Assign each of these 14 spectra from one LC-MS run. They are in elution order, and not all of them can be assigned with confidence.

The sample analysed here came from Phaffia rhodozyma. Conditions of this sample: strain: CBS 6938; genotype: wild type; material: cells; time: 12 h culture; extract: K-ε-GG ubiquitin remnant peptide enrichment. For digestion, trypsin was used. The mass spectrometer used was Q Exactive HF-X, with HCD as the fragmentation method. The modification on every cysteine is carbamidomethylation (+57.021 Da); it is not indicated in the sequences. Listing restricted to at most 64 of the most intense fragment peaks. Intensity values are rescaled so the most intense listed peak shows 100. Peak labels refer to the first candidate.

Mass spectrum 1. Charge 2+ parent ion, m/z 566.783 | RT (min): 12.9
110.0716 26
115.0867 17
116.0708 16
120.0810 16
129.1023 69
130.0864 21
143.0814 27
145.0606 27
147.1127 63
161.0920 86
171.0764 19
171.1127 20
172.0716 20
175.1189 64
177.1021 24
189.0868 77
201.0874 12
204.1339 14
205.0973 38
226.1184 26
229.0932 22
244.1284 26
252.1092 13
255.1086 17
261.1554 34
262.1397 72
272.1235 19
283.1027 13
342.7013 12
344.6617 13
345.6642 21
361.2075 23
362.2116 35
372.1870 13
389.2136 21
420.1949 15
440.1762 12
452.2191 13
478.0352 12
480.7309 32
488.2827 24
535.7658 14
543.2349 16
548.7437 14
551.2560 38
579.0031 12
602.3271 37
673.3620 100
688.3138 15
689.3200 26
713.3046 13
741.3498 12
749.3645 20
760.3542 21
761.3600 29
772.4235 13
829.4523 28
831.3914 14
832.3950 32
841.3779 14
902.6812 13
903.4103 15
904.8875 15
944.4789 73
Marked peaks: -
Likeliest peptide: unassigned

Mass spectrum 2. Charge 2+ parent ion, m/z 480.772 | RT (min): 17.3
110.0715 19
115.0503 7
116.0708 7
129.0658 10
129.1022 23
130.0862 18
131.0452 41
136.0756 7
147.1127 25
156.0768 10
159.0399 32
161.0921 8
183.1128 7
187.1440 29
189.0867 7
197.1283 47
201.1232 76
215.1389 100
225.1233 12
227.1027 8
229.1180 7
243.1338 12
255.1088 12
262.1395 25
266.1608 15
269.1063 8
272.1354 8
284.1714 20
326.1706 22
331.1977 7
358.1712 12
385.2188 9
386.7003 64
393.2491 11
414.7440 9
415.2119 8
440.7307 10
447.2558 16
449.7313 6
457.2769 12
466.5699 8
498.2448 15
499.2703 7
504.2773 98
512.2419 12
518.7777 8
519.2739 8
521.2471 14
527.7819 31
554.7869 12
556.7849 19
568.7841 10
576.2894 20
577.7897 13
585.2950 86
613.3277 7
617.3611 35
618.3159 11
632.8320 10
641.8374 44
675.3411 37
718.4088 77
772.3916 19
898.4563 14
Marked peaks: y1+ +K 147.11, y2+ +D 262.14, y3+ +K(gg) 504.28, y4+ +I 617.36, y5+ +T 718.41, b2+ +EI 243.13, y1-H2O+ 129.10, y1-NH3+ 130.09, b2-H2O+ 225.12, b3-H2O+ 326.17, a2+ 215.14, internal TIK(gg) 457.28
Likeliest peptide: EITIK(gg)DK - fairly confident, 90%
Calculated mass: 959.5288 Da
Share of listed intensity explained: 33%
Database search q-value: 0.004
Stretches of unproven order: E1-I2

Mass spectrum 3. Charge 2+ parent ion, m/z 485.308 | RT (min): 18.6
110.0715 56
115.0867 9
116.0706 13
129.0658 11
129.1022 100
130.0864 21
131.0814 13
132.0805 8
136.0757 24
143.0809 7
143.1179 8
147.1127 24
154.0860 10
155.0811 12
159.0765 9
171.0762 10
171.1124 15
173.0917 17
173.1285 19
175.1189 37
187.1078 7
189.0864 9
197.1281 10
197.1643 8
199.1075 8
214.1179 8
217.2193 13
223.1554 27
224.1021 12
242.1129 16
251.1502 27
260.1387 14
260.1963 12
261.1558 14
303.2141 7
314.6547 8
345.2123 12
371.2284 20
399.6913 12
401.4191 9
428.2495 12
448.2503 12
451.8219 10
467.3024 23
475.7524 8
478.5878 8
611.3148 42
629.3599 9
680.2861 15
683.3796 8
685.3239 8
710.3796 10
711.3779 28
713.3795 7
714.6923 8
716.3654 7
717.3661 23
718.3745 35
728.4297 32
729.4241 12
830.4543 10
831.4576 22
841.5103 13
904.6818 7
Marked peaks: y1+ +K 147.11, y3+ +PT 345.21, y6+ +VAN 629.36, y7+ +V 728.43, y8+ +I 841.51, y1-H2O+ 129.10, y1-NH3+ 130.09
Likeliest peptide: KIVVANPTK - fairly confident, 90%
Calculated mass: 968.6019 Da
Share of listed intensity explained: 20%
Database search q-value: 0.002
Stretches of unproven order: V4-N6, P7-T8

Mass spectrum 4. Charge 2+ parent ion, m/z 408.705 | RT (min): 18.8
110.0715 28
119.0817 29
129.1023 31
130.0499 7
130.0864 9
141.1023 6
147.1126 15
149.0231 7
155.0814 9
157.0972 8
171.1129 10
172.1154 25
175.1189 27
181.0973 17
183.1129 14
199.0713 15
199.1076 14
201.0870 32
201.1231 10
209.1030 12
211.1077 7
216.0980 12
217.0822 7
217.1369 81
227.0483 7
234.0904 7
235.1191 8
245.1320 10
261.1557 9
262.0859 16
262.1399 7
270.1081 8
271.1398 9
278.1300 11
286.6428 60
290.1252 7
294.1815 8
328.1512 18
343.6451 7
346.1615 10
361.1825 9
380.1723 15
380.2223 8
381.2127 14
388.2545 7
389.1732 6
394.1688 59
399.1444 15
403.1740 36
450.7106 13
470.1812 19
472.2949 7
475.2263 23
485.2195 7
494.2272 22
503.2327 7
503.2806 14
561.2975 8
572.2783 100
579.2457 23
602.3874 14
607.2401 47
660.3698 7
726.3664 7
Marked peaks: y1+ +R 175.12, y3+ +AD 361.18, y4+ +N 475.23, y5+ +P 572.28, y5++ 286.64, b2+ +ML 245.13, y5-NH3++ 278.13, a2+ 217.14
Likeliest peptide: MLPNADR - tentative, 40%; alternatively something else - tentative, 60%

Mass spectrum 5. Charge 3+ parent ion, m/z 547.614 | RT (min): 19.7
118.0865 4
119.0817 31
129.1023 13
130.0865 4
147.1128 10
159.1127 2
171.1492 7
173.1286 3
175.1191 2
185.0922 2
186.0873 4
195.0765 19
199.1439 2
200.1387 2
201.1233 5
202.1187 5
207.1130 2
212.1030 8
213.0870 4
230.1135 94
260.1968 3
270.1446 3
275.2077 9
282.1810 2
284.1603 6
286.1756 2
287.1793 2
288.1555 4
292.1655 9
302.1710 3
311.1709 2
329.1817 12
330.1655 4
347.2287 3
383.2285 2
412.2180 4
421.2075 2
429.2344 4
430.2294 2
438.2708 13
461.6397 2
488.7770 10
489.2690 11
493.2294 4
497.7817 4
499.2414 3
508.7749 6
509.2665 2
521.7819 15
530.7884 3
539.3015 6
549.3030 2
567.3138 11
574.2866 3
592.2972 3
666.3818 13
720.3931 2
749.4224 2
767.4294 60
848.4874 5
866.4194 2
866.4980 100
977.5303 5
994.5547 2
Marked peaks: -
Likeliest peptide: no reliable match
Part of the spectrum fits: TQVTVEYKK, 2+, precursor 548.31. Ions: y1+ 147.11, b2+ 230.11, y2+ 275.21, b3+ 329.18, b4+ 430.23, y3+ 438.27, y4+ 567.31, y5+ 666.38, y6+ 767.43, y7+ 866.50, y8+ 994.55

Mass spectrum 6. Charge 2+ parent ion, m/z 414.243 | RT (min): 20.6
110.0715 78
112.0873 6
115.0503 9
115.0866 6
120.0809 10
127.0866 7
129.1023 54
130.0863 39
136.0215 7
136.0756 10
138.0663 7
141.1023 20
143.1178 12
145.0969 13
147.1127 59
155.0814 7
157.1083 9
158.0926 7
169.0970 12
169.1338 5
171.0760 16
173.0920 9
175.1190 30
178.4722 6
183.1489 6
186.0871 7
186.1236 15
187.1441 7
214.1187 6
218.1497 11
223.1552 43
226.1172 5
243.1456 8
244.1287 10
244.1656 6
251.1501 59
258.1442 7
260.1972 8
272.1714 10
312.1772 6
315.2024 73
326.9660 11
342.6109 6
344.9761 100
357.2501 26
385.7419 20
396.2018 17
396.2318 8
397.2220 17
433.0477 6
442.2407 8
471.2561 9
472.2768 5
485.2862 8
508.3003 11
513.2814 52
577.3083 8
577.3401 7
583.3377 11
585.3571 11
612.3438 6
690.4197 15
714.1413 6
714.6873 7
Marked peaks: y1+ +K 147.11, y2+ +A 218.15, y3+ +P 315.20, y5+ +YV 577.34, y6+ +L 690.42, b2+ +HL 251.15, b4+ +YV 513.28, y1-H2O+ 129.10, y1-NH3+ 130.09, b3-H2O+ 396.20, a2+ 223.16, a4+ 485.29, internal PA-CO 141.10, internal PA 169.10, imm H 110.07, imm Y 136.08
Likeliest peptide: HLYVPAK - leaning, 70%; alternatively something else - doubtful, 30%

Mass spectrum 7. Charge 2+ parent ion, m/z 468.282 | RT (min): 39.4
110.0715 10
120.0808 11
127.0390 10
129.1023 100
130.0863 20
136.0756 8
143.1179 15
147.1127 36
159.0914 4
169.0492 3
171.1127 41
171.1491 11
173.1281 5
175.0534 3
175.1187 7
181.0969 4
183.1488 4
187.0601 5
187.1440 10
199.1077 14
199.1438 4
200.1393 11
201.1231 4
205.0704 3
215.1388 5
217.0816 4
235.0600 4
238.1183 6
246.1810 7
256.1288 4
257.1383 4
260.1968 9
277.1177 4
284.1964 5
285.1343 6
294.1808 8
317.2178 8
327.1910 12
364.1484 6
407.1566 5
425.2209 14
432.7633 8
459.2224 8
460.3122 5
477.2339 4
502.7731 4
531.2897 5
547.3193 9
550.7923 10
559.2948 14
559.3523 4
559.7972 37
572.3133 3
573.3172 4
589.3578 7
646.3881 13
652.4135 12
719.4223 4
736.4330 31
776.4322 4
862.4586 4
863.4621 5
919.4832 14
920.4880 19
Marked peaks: y1+ +K 147.11, y2+ +I 260.20, y4+ +SI 460.31, y5+ +E 589.36, y7++ +KF 432.76, b2+ +AK 200.14, y1-H2O+ 129.10, y1-NH3+ 130.09, b4-NH3+ 459.22, internal FES 364.15, internal FESI 477.23, imm F 120.08
Likeliest peptide: AKFESIIK - fairly confident, 90%
Calculated mass: 934.5488 Da
Share of listed intensity explained: 33%
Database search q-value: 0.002
Stretches of unproven order: S5-I6

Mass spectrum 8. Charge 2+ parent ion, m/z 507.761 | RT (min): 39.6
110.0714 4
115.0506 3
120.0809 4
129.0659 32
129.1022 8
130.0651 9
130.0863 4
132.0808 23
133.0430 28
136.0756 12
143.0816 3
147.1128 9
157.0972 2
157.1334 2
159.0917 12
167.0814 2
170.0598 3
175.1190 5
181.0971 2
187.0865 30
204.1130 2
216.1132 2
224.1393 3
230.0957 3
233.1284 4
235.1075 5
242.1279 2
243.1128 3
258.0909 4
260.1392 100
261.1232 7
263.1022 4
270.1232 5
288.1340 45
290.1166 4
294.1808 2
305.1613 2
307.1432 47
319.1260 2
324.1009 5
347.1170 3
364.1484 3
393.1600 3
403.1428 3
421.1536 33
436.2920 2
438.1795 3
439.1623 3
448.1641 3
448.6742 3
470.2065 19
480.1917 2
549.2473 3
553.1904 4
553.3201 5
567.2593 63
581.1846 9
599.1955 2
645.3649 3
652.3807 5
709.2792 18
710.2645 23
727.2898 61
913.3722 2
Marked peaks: -
Likeliest peptide: no confident match

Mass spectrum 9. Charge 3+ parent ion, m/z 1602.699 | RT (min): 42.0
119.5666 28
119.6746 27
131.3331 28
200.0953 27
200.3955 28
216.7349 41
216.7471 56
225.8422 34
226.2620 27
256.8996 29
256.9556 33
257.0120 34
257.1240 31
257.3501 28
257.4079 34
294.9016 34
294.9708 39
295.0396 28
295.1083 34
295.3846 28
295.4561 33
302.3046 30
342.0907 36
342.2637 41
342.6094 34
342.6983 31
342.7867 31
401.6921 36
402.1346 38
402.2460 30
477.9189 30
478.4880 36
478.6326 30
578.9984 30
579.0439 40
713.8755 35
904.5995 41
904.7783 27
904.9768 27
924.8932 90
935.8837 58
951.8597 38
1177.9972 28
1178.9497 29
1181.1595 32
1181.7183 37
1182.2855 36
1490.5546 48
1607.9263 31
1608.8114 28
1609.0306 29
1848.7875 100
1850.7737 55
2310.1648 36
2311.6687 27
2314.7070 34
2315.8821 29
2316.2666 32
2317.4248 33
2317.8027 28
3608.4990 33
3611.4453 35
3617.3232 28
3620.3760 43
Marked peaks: -
Likeliest peptide: unknown

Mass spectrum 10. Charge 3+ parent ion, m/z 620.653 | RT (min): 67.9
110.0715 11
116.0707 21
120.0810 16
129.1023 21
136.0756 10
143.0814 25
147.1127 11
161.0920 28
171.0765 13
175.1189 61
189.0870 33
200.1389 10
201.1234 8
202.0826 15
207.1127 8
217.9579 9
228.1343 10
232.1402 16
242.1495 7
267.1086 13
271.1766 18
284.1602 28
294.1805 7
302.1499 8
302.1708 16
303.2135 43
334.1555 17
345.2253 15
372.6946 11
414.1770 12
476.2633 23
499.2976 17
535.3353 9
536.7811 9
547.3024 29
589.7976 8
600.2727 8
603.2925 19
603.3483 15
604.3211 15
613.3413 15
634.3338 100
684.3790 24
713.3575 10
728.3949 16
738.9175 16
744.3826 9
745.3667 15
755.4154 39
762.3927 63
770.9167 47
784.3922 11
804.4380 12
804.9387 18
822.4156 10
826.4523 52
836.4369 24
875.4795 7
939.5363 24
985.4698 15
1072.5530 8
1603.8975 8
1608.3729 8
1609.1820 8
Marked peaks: y1+ +R 175.12, y2+ +G 232.14, y3+ +I 345.23, y4+ +M 476.26, y5+ +A 547.30, y6+ +S 634.33, y7+ +Q 762.39, y8+ +I 875.48, b5+ 600.27, b6+ +L 713.36, b7+ +A 784.39, b9+ +SN 985.47, y7-H2O+ 744.38, y7-NH3+ 745.37, y7-H2O++ 372.69
Likeliest peptide: GGNEK(gg)LASNIQSAMIGR - confident, 99%
Calculated mass: 1858.9319 Da
Share of listed intensity explained: 32%
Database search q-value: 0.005
Stretches of unproven order: G1-K5, S8-N9

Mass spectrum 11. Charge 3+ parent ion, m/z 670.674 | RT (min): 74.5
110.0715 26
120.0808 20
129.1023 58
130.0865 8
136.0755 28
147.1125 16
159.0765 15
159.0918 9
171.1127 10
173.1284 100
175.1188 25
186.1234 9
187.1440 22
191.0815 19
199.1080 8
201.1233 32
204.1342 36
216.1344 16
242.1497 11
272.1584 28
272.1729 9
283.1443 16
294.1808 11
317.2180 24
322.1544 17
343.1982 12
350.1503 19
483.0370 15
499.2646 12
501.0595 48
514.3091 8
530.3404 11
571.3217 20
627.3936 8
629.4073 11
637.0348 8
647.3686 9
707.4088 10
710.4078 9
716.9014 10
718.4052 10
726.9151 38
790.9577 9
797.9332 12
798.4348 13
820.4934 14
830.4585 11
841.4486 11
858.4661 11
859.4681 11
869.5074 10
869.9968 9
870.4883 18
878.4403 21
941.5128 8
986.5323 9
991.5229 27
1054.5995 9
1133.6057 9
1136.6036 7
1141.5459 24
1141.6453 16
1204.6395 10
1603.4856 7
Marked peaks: y1+ +R 175.12, y3+ +LK(gg) 530.34, y4+ +V 629.41, y7+ +NNE 986.53, y8+ +F 1133.61, y9+ +A 1204.64, b2+ +SL 201.12, a2+ 173.13, imm F 120.08
Likeliest peptide: SLSSACSLAFNNEVLK(gg)R - fairly confident, 90%
Calculated mass: 2009.0000 Da
Share of listed intensity explained: 20%
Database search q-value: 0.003
Stretches of unproven order: S1-L2, S3-L8, N11-E13, L15-K16
Apparently also in the isolation window: TGLASKPTLPSHLQYVLGK, 3+, precursor 670.72. Ions: y1+ 147.11, b2+ 159.08, y2+ 204.13, b3+ 272.16, y3+ 317.22, b4+ 343.20, y6+ 707.41, y7+ 820.49, b9+ 869.51

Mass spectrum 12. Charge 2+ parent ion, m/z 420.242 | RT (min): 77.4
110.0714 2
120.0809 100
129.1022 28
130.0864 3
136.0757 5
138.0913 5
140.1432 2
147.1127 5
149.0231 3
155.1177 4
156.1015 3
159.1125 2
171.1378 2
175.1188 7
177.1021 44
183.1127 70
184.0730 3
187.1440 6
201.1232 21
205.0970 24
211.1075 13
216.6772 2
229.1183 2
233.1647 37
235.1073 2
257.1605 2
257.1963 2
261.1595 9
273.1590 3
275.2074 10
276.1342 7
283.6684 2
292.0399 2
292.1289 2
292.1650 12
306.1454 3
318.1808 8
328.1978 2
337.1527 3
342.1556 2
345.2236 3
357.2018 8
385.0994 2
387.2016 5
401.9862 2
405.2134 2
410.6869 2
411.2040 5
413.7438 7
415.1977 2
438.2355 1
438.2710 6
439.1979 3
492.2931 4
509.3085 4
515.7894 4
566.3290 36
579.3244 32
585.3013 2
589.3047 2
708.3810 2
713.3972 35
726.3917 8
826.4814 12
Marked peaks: y1+ +R 175.12, y3+ +AV 345.22, y4+ +F 492.29, y5+ +S 579.32, y6+ +F 726.39, b2+ +LF 261.16, y2-NH3+ 257.16, y3-NH3+ 328.20, y6-H2O+ 708.38, a2+ 233.16, internal SFA 306.15, internal FAV 318.18, internal SFAV 405.21, imm F 120.08
Likeliest peptide: LFSFAVR - fairly confident, 90%
Calculated mass: 838.4701 Da
Share of listed intensity explained: 34%
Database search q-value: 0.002
Stretches of unproven order: A5-V6

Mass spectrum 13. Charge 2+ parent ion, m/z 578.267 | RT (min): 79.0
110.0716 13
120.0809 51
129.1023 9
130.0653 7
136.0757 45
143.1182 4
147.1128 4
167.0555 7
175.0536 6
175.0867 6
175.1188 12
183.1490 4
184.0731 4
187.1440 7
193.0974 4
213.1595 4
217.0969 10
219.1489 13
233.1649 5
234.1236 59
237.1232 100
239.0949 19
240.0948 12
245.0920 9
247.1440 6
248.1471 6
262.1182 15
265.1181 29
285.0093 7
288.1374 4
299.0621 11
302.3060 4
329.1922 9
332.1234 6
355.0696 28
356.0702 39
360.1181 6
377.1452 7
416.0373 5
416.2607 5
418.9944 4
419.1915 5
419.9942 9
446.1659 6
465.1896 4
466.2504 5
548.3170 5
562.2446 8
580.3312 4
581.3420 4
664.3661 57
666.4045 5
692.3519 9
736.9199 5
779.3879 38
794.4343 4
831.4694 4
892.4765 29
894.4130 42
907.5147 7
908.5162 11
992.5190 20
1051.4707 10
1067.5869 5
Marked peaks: y1+ +R 175.12, y5+ 692.35, y6+ +S 779.39, y7+ +D 894.41, b2+ +NF 262.12, b3+ +D 377.15, y3-NH3+ 465.19, y4-NH3+ 562.24, b2-NH3+ 245.09, b3-NH3+ 360.12, b4-H2O+ 446.17, a2+ 234.12, imm F 120.08
Likeliest peptide: NFDSLPFCR - leaning, 75%; alternatively something else - doubtful, 25%

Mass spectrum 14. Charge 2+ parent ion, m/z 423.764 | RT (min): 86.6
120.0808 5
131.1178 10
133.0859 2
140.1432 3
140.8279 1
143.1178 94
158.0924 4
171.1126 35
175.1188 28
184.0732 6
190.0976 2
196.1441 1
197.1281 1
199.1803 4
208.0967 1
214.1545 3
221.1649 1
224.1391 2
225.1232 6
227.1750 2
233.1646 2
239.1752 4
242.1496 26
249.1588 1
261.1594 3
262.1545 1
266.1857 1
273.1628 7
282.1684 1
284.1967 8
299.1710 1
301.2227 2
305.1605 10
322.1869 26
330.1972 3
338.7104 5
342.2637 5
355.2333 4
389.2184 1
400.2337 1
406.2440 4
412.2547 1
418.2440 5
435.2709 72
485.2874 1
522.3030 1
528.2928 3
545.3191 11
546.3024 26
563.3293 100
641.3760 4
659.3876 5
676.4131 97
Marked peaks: y1+ +R 175.12, y2+ +F 322.19, y3+ +L 435.27, y4+ +Q 563.33, y4++ 282.17, y5+ +L 676.41, y5++ 338.71, b2+ +GL 171.11, b3+ +L 284.20, b4+ +Q 412.25, y1-NH3+ 158.09, y2-NH3+ 305.16, y3-NH3+ 418.24, y4-H2O+ 545.32, y4-NH3+ 546.30, y5-NH3+ 659.39, y5-NH3++ 330.20, b3-H2O+ 266.19, a2+ 143.12, internal LL-CO 199.18, internal LQ-CO 214.15, internal LL 227.18, internal LF-CO 233.16, internal LQ 242.15, internal LF 261.16, internal LLQ 355.23, internal QLF 389.22, imm F 120.08
Likeliest peptide: GLLQLFR - fairly confident, 85%; alternatively something else - doubtful, 15%
Calculated mass: 845.5123 Da
Share of listed intensity explained: 89%
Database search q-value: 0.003
Stretches of unproven order: G1-L2